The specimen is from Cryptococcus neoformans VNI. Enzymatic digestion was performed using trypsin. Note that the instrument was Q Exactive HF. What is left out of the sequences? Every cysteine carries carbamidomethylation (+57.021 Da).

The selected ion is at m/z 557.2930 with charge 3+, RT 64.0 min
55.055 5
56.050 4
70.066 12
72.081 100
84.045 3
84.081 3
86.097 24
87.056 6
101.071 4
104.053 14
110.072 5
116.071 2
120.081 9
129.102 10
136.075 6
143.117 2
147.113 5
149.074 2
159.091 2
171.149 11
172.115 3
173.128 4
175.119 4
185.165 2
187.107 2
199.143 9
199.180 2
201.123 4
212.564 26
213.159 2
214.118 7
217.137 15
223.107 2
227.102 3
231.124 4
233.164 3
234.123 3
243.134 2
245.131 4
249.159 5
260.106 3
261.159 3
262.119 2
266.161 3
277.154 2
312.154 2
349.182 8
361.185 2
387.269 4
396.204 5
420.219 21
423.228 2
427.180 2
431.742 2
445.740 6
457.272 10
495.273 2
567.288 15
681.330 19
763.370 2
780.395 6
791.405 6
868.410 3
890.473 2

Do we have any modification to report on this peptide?
The answer is no.

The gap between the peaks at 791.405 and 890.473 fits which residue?
Spacing 99.068 -> valine (V), residue mass 99.068.

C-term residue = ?
R = arginine.

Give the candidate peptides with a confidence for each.
#1 KHPDVDVVVNFASSR	99%

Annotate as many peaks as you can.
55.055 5 unknown
56.050 4 unknown
70.066 12 immonium P
72.081 100 immonium V
84.045 3 unknown
84.081 3 immonium K-NH3
86.097 24 unknown
87.056 6 immonium N
101.071 4 unknown
104.053 14 unknown
110.072 5 immonium H
116.071 2 unknown
120.081 9 immonium F
129.102 10 unknown
136.075 6 unknown
143.117 2 unknown
147.113 5 unknown
149.074 2 unknown
159.091 2 unknown
171.149 11 VV-CO internal
172.115 3 unknown
173.128 4 unknown
175.119 4 y1
185.165 2 unknown
187.107 2 unknown
199.143 9 VV internal
199.180 2 unknown
201.123 4 unknown
212.564 26 unknown
213.159 2 unknown
214.118 7 VN internal
217.137 15 unknown
223.107 2 unknown
227.102 3 unknown
231.124 4 unknown
233.164 3 unknown
234.123 3 NF-CO internal
243.134 2 unknown
245.131 4 unknown
249.159 5 unknown
260.106 3 unknown
261.159 3 unknown
262.119 2 NF internal
266.161 3 b2
277.154 2 unknown
312.154 2 PDV internal
349.182 8 y3
361.185 2 VNF internal
387.269 4 unknown
396.204 5 b7 2+
420.219 21 y4
423.228 2 unknown
427.180 2 PDVD internal
431.742 2 unknown
445.740 6 b8 2+
457.272 10 unknown
495.273 2 b9 2+
567.288 15 y5
681.330 19 y6
763.370 2 y7-NH3
780.395 6 y7
791.405 6 b7
868.410 3 unknown
890.473 2 b8

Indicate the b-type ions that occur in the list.
b2, b7, b8 and b9.

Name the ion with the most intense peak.
m/z 72.081 = immonium V; the immonium ion of valine.

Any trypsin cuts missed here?
1 found, after K1.

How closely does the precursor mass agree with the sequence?
By calculation the m/z is 557.2934, which means an error of -0.7 ppm.